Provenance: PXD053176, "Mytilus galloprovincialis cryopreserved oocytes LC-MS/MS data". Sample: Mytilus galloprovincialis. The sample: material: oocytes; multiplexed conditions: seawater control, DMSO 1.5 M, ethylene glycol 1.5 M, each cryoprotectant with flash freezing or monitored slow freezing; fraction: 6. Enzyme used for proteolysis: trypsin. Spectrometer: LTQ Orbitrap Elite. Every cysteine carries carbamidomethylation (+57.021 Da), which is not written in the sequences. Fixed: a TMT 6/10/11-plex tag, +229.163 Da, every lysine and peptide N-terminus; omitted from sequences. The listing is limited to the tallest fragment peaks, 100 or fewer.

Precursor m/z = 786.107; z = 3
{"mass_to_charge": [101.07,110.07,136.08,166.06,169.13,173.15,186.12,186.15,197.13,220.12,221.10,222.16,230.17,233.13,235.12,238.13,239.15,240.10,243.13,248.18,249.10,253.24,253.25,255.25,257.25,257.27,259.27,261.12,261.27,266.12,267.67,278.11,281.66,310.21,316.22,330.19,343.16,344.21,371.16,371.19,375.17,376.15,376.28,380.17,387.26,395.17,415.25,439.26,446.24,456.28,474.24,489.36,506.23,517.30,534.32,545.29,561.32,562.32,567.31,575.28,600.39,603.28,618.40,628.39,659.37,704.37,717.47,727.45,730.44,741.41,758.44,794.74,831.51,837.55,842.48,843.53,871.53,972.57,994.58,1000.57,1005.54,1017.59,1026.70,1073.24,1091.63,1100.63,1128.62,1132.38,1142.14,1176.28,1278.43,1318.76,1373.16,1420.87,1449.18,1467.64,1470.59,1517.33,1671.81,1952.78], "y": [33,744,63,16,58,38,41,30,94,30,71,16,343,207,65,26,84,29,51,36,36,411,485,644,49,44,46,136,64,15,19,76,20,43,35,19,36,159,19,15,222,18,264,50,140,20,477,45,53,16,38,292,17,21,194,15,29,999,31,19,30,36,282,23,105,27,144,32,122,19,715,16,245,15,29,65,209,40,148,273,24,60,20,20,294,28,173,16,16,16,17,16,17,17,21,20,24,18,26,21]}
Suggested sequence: NAFPVIEQHPYNVEIK (confidence 99%)
Elemental formula: C104[13C]8H172N24[15N]2O29
Calculated monoisotopic mass: 2355.2993 Da
Explained intensity: 73%
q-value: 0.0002
Source protein: Vitellogenin (MGAL_10B083961, A0A8B6F3S5)
Taxon: Mytilus galloprovincialis
Order taken from the database: none
Assigned peaks: 562.32 b_3, 110.07 Imm-H, 758.44 b_5, 415.25 b_2, 230.17 cleaved tag, 1091.63 y_7, 489.36 y_2, 618.40 y_3, 1000.57 b_7, 376.28 y_1, 831.51 y_5, 375.17 int PYN, 871.53 b_6, 233.13 int PY-CO, 534.32 a_3, 1128.62 b_8, 344.21 b_1, 994.58 y_6, 717.47 y_4, 387.26 a_2, 261.12 int PY, 730.44 a_5, 659.37 b_4, 197.13 int PV, 278.11 int YN, 235.12 int HP, 843.53 a_6, 136.08 Imm-Y, 169.13 int PV-CO, 243.13 int IE, 439.26 int PVIE, 310.21 int PVI, 972.57 a_7, 474.24 int PYNV, 343.16 int NVE, 603.28 int PYNVE, 316.22 a_1, 101.07 Imm-Q, 567.31 int PVIEQ, 600.39 y_3-H2O, 1100.63 a_8, 704.37 int PVIEQH, 238.13 int QH-CO, 395.17 int EQH, 741.41 b_5-NH3, 506.23 int YNVE, 371.19 int IEQ, 266.12 int QH, 545.29 b_3-NH3